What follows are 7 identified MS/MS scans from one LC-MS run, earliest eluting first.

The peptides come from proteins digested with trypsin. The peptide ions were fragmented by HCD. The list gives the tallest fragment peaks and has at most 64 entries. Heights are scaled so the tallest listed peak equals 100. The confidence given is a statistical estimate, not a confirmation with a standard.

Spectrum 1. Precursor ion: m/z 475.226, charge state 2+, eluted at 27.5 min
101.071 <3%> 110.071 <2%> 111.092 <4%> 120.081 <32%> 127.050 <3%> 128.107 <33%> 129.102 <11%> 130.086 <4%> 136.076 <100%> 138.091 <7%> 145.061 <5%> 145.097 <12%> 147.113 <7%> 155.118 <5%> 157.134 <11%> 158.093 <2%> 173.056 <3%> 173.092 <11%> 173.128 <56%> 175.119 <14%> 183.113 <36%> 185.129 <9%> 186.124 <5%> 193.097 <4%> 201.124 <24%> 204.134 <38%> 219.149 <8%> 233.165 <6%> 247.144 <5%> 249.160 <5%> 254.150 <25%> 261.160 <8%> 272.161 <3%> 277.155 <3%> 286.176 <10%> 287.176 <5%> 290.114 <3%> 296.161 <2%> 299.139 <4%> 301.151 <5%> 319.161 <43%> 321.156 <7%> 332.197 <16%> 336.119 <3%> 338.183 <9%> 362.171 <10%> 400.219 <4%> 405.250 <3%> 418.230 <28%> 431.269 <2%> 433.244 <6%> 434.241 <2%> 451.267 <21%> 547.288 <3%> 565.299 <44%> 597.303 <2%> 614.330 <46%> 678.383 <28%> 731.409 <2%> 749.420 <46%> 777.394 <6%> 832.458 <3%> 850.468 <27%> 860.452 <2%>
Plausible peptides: {"DGYYLYR": "near certain"}
Chemical formula: C45H60N10O13
Precursor neutral mass: 948.437 Da
Matched peaks:
101.071 <3%>(unassigned) 110.071 <2%>(unassigned) 111.092 <4%>(unassigned) 120.081 <32%>(unassigned) 127.050 <3%>(unassigned) 128.107 <33%>(unassigned) 129.102 <11%>(unassigned) 130.086 <4%>(unassigned) 136.076 <100%>(imm Y) 138.091 <7%>(unassigned) 145.061 <5%>(a2) 145.097 <12%>(unassigned) 147.113 <7%>(unassigned) 155.118 <5%>(unassigned) 157.134 <11%>(unassigned) 158.093 <2%>(y1-NH3) 173.056 <3%>(b2) 173.092 <11%>(unassigned) 173.128 <56%>(unassigned) 175.119 <14%>(y1) 183.113 <36%>(unassigned) 185.129 <9%>(unassigned) 186.124 <5%>(unassigned) 193.097 <4%>(unassigned) 201.124 <24%>(unassigned) 204.134 <38%>(unassigned) 219.149 <8%>(unassigned) 233.165 <6%>(unassigned) 247.144 <5%>(unassigned) 249.160 <5%>(unassigned) 254.150 <25%>(unassigned) 261.160 <8%>(unassigned) 272.161 <3%>(unassigned) 277.155 <3%>(unassigned) 286.176 <10%>(unassigned) 287.176 <5%>(unassigned) 290.114 <3%>(unassigned) 296.161 <2%>(unassigned) 299.139 <4%>(unassigned) 301.151 <5%>(unassigned) 319.161 <43%>(unassigned) 321.156 <7%>(y2-NH3) 332.197 <16%>(unassigned) 336.119 <3%>(b3) 338.183 <9%>(y2) 362.171 <10%>(unassigned) 400.219 <4%>(unassigned) 405.250 <3%>(unassigned) 418.230 <28%>(unassigned) 431.269 <2%>(unassigned) 433.244 <6%>(unassigned) 434.241 <2%>(y3-NH3) 451.267 <21%>(y3) 547.288 <3%>(unassigned) 565.299 <44%>(unassigned) 597.303 <2%>(y4-NH3) 614.330 <46%>(y4) 678.383 <28%>(unassigned) 731.409 <2%>(unassigned) 749.420 <46%>(unassigned) 777.394 <6%>(y5) 832.458 <3%>(unassigned) 850.468 <27%>(unassigned) 860.452 <2%>(unassigned)

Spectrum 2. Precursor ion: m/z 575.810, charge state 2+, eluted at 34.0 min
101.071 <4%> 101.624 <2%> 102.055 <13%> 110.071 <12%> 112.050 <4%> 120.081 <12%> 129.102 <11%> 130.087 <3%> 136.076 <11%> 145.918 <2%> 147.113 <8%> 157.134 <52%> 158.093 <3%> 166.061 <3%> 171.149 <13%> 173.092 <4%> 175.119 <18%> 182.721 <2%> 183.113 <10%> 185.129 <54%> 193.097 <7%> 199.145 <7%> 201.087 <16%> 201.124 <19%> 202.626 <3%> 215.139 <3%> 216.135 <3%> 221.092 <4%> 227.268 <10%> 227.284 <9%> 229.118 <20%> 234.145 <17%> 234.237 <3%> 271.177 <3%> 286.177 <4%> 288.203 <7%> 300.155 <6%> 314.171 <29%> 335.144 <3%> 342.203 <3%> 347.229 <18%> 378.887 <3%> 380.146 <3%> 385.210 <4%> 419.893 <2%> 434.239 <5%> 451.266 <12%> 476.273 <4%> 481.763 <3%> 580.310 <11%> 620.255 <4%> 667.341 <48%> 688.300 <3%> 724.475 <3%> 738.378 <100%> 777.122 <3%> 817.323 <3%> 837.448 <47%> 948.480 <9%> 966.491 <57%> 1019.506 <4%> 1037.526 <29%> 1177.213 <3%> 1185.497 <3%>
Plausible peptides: {"LAEVASEYLR": "near certain"}
Chemical formula: C51H83N13O17
Precursor neutral mass: 1149.605 Da
Matched peaks:
101.071 <4%>(unassigned) 101.624 <2%>(unassigned) 102.055 <13%>(imm E) 110.071 <12%>(unassigned) 112.050 <4%>(unassigned) 120.081 <12%>(unassigned) 129.102 <11%>(unassigned) 130.087 <3%>(unassigned) 136.076 <11%>(imm Y) 145.918 <2%>(unassigned) 147.113 <8%>(unassigned) 157.134 <52%>(a2) 158.093 <3%>(y1-NH3) 166.061 <3%>(unassigned) 171.149 <13%>(unassigned) 173.092 <4%>(AE-CO internal) 175.119 <18%>(y1) 182.721 <2%>(unassigned) 183.113 <10%>(unassigned) 185.129 <54%>(b2) 193.097 <7%>(unassigned) 199.145 <7%>(unassigned) 201.087 <16%>(AE internal) 201.124 <19%>(EV-CO internal) 202.626 <3%>(unassigned) 215.139 <3%>(unassigned) 216.135 <3%>(unassigned) 221.092 <4%>(unassigned) 227.268 <10%>(unassigned) 227.284 <9%>(unassigned) 229.118 <20%>(EV internal) 234.145 <17%>(unassigned) 234.237 <3%>(unassigned) 271.177 <3%>(y2-NH3) 286.177 <4%>(a3) 288.203 <7%>(y2) 300.155 <6%>(AEV internal) 314.171 <29%>(b3) 335.144 <3%>(unassigned) 342.203 <3%>(unassigned) 347.229 <18%>(unassigned) 378.887 <3%>(unassigned) 380.146 <3%>(SEY internal) 385.210 <4%>(unassigned) 419.893 <2%>(unassigned) 434.239 <5%>(y3-NH3) 451.266 <12%>(y3) 476.273 <4%>(unassigned) 481.763 <3%>(unassigned) 580.310 <11%>(y4) 620.255 <4%>(unassigned) 667.341 <48%>(y5) 688.300 <3%>(unassigned) 724.475 <3%>(unassigned) 738.378 <100%>(y6) 777.122 <3%>(unassigned) 817.323 <3%>(unassigned) 837.448 <47%>(y7) 948.480 <9%>(y8-H2O) 966.491 <57%>(y8) 1019.506 <4%>(y9-H2O) 1037.526 <29%>(y9) 1177.213 <3%>(unassigned) 1185.497 <3%>(unassigned)

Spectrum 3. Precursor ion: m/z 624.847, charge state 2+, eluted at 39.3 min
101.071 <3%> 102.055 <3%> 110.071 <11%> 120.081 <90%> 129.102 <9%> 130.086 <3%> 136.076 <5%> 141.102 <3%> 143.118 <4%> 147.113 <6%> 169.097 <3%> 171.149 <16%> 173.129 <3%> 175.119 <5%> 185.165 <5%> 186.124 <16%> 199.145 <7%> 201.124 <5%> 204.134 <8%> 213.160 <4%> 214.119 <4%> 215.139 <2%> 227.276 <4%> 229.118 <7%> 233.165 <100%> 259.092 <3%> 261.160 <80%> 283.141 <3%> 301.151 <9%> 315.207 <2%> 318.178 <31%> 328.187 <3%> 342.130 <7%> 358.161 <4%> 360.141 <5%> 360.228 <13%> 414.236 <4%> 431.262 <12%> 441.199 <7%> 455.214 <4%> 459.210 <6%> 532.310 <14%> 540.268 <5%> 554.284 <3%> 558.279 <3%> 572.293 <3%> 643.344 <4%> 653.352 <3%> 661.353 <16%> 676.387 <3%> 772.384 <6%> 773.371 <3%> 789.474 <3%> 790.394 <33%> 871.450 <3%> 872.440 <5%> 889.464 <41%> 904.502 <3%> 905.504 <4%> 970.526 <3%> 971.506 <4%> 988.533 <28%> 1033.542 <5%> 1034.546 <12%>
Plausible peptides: {"FLVVEETINGK": "near certain"}
Chemical formula: C57H93N13O18
Precursor neutral mass: 1247.679 Da
Matched peaks:
101.071 <3%>(unassigned) 102.055 <3%>(imm E) 110.071 <11%>(unassigned) 120.081 <90%>(imm F) 129.102 <9%>(y1-H2O) 130.086 <3%>(y1-NH3) 136.076 <5%>(unassigned) 141.102 <3%>(unassigned) 143.118 <4%>(unassigned) 147.113 <6%>(y1) 169.097 <3%>(unassigned) 171.149 <16%>(VV-CO internal) 173.129 <3%>(unassigned) 175.119 <5%>(unassigned) 185.165 <5%>(LV-CO internal) 186.124 <16%>(y2-H2O) 199.145 <7%>(VV internal) 201.124 <5%>(VE-CO internal) 204.134 <8%>(y2) 213.160 <4%>(LV internal) 214.119 <4%>(unassigned) 215.139 <2%>(TI internal) 227.276 <4%>(unassigned) 229.118 <7%>(VE internal) 233.165 <100%>(a2) 259.092 <3%>(EE internal) 261.160 <80%>(b2) 283.141 <3%>(unassigned) 301.151 <9%>(y3-NH3) 315.207 <2%>(unassigned) 318.178 <31%>(y3) 328.187 <3%>(VVE internal) 342.130 <7%>(EET-H2O internal) 358.161 <4%>(VEE internal) 360.141 <5%>(EET internal) 360.228 <13%>(b3) 414.236 <4%>(y4-NH3) 431.262 <12%>(y4) 441.199 <7%>(unassigned) 455.214 <4%>(unassigned) 459.210 <6%>(VEET internal) 532.310 <14%>(y5) 540.268 <5%>(unassigned) 554.284 <3%>(unassigned) 558.279 <3%>(unassigned) 572.293 <3%>(unassigned) 643.344 <4%>(y6-H2O) 653.352 <3%>(unassigned) 661.353 <16%>(y6) 676.387 <3%>(unassigned) 772.384 <6%>(y7-H2O) 773.371 <3%>(y7-NH3) 789.474 <3%>(unassigned) 790.394 <33%>(y7) 871.450 <3%>(y8-H2O) 872.440 <5%>(y8-NH3) 889.464 <41%>(y8) 904.502 <3%>(unassigned) 905.504 <4%>(unassigned) 970.526 <3%>(y9-H2O) 971.506 <4%>(y9-NH3) 988.533 <28%>(y9) 1033.542 <5%>(unassigned) 1034.546 <12%>(unassigned)

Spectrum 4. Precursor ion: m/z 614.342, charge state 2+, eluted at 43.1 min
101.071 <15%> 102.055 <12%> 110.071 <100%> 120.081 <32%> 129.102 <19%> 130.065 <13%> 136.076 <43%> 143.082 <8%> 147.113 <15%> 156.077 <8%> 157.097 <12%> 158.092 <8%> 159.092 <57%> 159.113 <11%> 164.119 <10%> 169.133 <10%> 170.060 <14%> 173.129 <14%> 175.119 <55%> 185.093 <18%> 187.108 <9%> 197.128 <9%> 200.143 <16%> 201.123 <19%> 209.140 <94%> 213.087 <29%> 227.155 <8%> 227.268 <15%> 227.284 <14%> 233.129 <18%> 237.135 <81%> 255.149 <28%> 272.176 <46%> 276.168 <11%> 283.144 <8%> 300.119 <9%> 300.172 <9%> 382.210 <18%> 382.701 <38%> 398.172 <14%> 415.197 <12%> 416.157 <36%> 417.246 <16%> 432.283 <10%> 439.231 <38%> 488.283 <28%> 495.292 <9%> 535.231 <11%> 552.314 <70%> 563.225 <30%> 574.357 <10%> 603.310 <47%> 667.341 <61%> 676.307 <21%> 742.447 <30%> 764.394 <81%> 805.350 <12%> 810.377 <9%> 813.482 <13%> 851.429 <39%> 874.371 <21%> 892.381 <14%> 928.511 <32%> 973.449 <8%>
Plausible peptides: {"WLDAPAAAALTK": "very likely"}
Chemical formula: C57H90N14O16
Precursor neutral mass: 1226.669 Da
Matched peaks:
101.071 <15%>(unassigned) 102.055 <12%>(unassigned) 110.071 <100%>(unassigned) 120.081 <32%>(unassigned) 129.102 <19%>(y1-H2O) 130.065 <13%>(unassigned) 136.076 <43%>(unassigned) 143.082 <8%>(unassigned) 147.113 <15%>(y1) 156.077 <8%>(unassigned) 157.097 <12%>(unassigned) 158.092 <8%>(unassigned) 159.092 <57%>(imm W) 159.113 <11%>(unassigned) 164.119 <10%>(unassigned) 169.133 <10%>(unassigned) 170.060 <14%>(unassigned) 173.129 <14%>(unassigned) 175.119 <55%>(unassigned) 185.093 <18%>(unassigned) 187.108 <9%>(unassigned) 197.128 <9%>(unassigned) 200.143 <16%>(unassigned) 201.123 <19%>(unassigned) 209.140 <94%>(unassigned) 213.087 <29%>(unassigned) 227.155 <8%>(unassigned) 227.268 <15%>(unassigned) 227.284 <14%>(unassigned) 233.129 <18%>(unassigned) 237.135 <81%>(unassigned) 255.149 <28%>(unassigned) 272.176 <46%>(a2) 276.168 <11%>(unassigned) 283.144 <8%>(unassigned) 300.119 <9%>(unassigned) 300.172 <9%>(b2) 382.210 <18%>(unassigned) 382.701 <38%>(unassigned) 398.172 <14%>(unassigned) 415.197 <12%>(b3) 416.157 <36%>(unassigned) 417.246 <16%>(unassigned) 432.283 <10%>(y4) 439.231 <38%>(unassigned) 488.283 <28%>(unassigned) 495.292 <9%>(unassigned) 535.231 <11%>(unassigned) 552.314 <70%>(unassigned) 563.225 <30%>(unassigned) 574.357 <10%>(y6) 603.310 <47%>(unassigned) 667.341 <61%>(unassigned) 676.307 <21%>(unassigned) 742.447 <30%>(y8) 764.394 <81%>(unassigned) 805.350 <12%>(unassigned) 810.377 <9%>(unassigned) 813.482 <13%>(y9) 851.429 <39%>(unassigned) 874.371 <21%>(unassigned) 892.381 <14%>(unassigned) 928.511 <32%>(y10) 973.449 <8%>(unassigned)

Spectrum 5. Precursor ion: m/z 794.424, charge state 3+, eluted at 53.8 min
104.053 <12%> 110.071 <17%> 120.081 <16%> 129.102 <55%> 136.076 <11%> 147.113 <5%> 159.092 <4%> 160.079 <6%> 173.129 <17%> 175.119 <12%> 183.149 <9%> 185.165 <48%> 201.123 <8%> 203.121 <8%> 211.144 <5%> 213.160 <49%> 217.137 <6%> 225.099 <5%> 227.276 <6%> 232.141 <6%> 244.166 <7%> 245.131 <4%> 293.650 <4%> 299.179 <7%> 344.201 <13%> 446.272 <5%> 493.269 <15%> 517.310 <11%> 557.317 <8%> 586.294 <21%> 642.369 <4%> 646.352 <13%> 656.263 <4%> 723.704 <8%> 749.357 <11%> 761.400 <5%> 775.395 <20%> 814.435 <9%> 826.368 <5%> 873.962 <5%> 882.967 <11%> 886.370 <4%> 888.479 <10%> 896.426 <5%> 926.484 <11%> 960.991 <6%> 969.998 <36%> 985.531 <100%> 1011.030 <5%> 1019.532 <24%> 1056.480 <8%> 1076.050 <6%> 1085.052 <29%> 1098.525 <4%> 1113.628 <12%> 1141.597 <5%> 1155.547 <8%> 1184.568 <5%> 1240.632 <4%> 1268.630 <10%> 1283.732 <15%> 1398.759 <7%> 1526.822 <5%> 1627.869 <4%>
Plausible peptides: {"VLMVSSHTQDGLKPLEEALTGR": "near certain"}
Chemical formula: C102H173N29O34S
Precursor neutral mass: 2380.250 Da
Matched peaks:
104.053 <12%>(imm M) 110.071 <17%>(imm H) 120.081 <16%>(unassigned) 129.102 <55%>(unassigned) 136.076 <11%>(unassigned) 147.113 <5%>(unassigned) 159.092 <4%>(unassigned) 160.079 <6%>(unassigned) 173.129 <17%>(unassigned) 175.119 <12%>(y1) 183.149 <9%>(PL-CO internal) 185.165 <48%>(a2) 201.123 <8%>(unassigned) 203.121 <8%>(unassigned) 211.144 <5%>(PL internal) 213.160 <49%>(b2) 217.137 <6%>(LM-CO internal) 225.099 <5%>(SH internal) 227.276 <6%>(unassigned) 232.141 <6%>(y2) 244.166 <7%>(unassigned) 245.131 <4%>(LM internal) 293.650 <4%>(unassigned) 299.179 <7%>(unassigned) 344.201 <13%>(b3) 446.272 <5%>(y4) 493.269 <15%>(y9++) 517.310 <11%>(y5) 557.317 <8%>(y10++) 586.294 <21%>(unassigned) 642.369 <4%>(y12++) 646.352 <13%>(y6) 656.263 <4%>(unassigned) 723.704 <8%>(y20+++) 749.357 <11%>(unassigned) 761.400 <5%>(y21+++) 775.395 <20%>(y7) 814.435 <9%>(y15++) 826.368 <5%>(unassigned) 873.962 <5%>(y16-H2O++) 882.967 <11%>(y16++) 886.370 <4%>(unassigned) 888.479 <10%>(y8) 896.426 <5%>(unassigned) 926.484 <11%>(y17++) 960.991 <6%>(y18-H2O++) 969.998 <36%>(y18++) 985.531 <100%>(y9) 1011.030 <5%>(unassigned) 1019.532 <24%>(y19++) 1056.480 <8%>(unassigned) 1076.050 <6%>(y20-H2O++) 1085.052 <29%>(y20++) 1098.525 <4%>(b10) 1113.628 <12%>(y10) 1141.597 <5%>(y21++) 1155.547 <8%>(b11) 1184.568 <5%>(unassigned) 1240.632 <4%>(a12) 1268.630 <10%>(b12) 1283.732 <15%>(y12) 1398.759 <7%>(y13) 1526.822 <5%>(y14) 1627.869 <4%>(y15)

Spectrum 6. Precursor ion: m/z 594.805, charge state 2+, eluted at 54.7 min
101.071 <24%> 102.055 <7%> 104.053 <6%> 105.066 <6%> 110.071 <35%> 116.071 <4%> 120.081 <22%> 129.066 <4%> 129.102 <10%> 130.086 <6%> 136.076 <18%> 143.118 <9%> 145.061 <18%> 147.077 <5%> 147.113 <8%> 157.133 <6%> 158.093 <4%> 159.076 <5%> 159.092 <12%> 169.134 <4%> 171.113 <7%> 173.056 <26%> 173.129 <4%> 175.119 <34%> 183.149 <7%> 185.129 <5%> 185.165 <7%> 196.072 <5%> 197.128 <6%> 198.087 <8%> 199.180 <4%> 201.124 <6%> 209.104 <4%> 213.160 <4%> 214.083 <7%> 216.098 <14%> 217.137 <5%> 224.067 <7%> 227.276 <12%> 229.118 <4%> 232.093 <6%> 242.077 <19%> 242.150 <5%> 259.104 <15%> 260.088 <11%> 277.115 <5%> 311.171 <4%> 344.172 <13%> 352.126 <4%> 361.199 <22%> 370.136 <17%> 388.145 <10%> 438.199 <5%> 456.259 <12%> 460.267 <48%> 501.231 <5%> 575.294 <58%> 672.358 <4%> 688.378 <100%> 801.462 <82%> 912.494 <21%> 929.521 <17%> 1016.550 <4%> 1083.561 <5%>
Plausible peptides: {"DGSQLLDVWR": "near certain"}
Chemical formula: C52H81N15O17
Precursor neutral mass: 1187.595 Da
Matched peaks:
101.071 <24%>(imm Q) 102.055 <7%>(unassigned) 104.053 <6%>(unassigned) 105.066 <6%>(unassigned) 110.071 <35%>(unassigned) 116.071 <4%>(unassigned) 120.081 <22%>(unassigned) 129.066 <4%>(unassigned) 129.102 <10%>(unassigned) 130.086 <6%>(unassigned) 136.076 <18%>(unassigned) 143.118 <9%>(unassigned) 145.061 <18%>(a2) 147.077 <5%>(unassigned) 147.113 <8%>(unassigned) 157.133 <6%>(unassigned) 158.093 <4%>(y1-NH3) 159.076 <5%>(unassigned) 159.092 <12%>(imm W) 169.134 <4%>(unassigned) 171.113 <7%>(unassigned) 173.056 <26%>(b2) 173.129 <4%>(unassigned) 175.119 <34%>(y1) 183.149 <7%>(unassigned) 185.129 <5%>(unassigned) 185.165 <7%>(unassigned) 196.072 <5%>(unassigned) 197.128 <6%>(unassigned) 198.087 <8%>(SQ-H2O internal) 199.180 <4%>(unassigned) 201.124 <6%>(LD-CO internal) 209.104 <4%>(unassigned) 213.160 <4%>(unassigned) 214.083 <7%>(unassigned) 216.098 <14%>(SQ internal) 217.137 <5%>(unassigned) 224.067 <7%>(unassigned) 227.276 <12%>(unassigned) 229.118 <4%>(LD internal) 232.093 <6%>(a3) 242.077 <19%>(b3-H2O) 242.150 <5%>(QL internal) 259.104 <15%>(unassigned) 260.088 <11%>(b3) 277.115 <5%>(unassigned) 311.171 <4%>(unassigned) 344.172 <13%>(y2-NH3) 352.126 <4%>(unassigned) 361.199 <22%>(y2) 370.136 <17%>(b4-H2O) 388.145 <10%>(b4) 438.199 <5%>(unassigned) 456.259 <12%>(y7-H2O++) 460.267 <48%>(y3) 501.231 <5%>(b5) 575.294 <58%>(y4) 672.358 <4%>(unassigned) 688.378 <100%>(y5) 801.462 <82%>(y6) 912.494 <21%>(y7-NH3) 929.521 <17%>(y7) 1016.550 <4%>(y8) 1083.561 <5%>(unassigned)

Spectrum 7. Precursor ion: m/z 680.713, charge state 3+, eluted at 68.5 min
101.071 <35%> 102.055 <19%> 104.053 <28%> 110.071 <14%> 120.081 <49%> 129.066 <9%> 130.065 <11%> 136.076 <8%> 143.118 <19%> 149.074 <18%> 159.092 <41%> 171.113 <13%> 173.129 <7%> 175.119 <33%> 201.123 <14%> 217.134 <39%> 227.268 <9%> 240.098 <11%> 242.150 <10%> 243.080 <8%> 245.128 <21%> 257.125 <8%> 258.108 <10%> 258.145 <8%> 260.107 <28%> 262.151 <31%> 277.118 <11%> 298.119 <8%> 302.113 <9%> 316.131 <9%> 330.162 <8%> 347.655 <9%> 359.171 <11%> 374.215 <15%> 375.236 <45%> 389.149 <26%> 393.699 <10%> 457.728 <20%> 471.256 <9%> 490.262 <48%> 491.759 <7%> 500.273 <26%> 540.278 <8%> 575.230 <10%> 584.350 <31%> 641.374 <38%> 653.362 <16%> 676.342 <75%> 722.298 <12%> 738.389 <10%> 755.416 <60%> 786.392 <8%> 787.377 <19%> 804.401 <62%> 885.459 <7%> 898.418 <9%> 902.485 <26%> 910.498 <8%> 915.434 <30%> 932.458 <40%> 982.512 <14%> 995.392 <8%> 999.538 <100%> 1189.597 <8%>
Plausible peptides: {"IGASAALSLSGIPFNGPIGAAR": "very likely"}
Chemical formula: C91H150N26O27
Precursor neutral mass: 2039.117 Da
Matched peaks:
101.071 <35%>(unassigned) 102.055 <19%>(unassigned) 104.053 <28%>(unassigned) 110.071 <14%>(unassigned) 120.081 <49%>(imm F) 129.066 <9%>(unassigned) 130.065 <11%>(unassigned) 136.076 <8%>(unassigned) 143.118 <19%>(a2) 149.074 <18%>(unassigned) 159.092 <41%>(unassigned) 171.113 <13%>(b2) 173.129 <7%>(unassigned) 175.119 <33%>(y1) 201.123 <14%>(unassigned) 217.134 <39%>(unassigned) 227.268 <9%>(unassigned) 240.098 <11%>(unassigned) 242.150 <10%>(b3) 243.080 <8%>(unassigned) 245.128 <21%>(unassigned) 257.125 <8%>(unassigned) 258.108 <10%>(unassigned) 258.145 <8%>(LSG internal) 260.107 <28%>(unassigned) 262.151 <31%>(unassigned) 277.118 <11%>(unassigned) 298.119 <8%>(unassigned) 302.113 <9%>(unassigned) 316.131 <9%>(unassigned) 330.162 <8%>(unassigned) 347.655 <9%>(unassigned) 359.171 <11%>(PFN internal) 374.215 <15%>(y4) 375.236 <45%>(unassigned) 389.149 <26%>(unassigned) 393.699 <10%>(unassigned) 457.728 <20%>(unassigned) 471.256 <9%>(b6) 490.262 <48%>(unassigned) 491.759 <7%>(y10-NH3++) 500.273 <26%>(y10++) 540.278 <8%>(unassigned) 575.230 <10%>(unassigned) 584.350 <31%>(unassigned) 641.374 <38%>(y7) 653.362 <16%>(b8-H2O) 676.342 <75%>(unassigned) 722.298 <12%>(unassigned) 738.389 <10%>(y8-NH3) 755.416 <60%>(y8) 786.392 <8%>(unassigned) 787.377 <19%>(unassigned) 804.401 <62%>(unassigned) 885.459 <7%>(y9-NH3) 898.418 <9%>(unassigned) 902.485 <26%>(y9) 910.498 <8%>(b11-H2O) 915.434 <30%>(unassigned) 932.458 <40%>(unassigned) 982.512 <14%>(y10-NH3) 995.392 <8%>(unassigned) 999.538 <100%>(y10) 1189.597 <8%>(unassigned)
Apparently also in the isolation window: MQEWFESGLQQWDISR, 3+, precursor 680.65. Ions: b2 260.107, y2 262.151, y3 375.236, b3 389.149, y4 490.262, b4 575.230, y5 676.342, b5 722.298, y6 804.401, y7 932.458, b8 995.392, y10 1189.597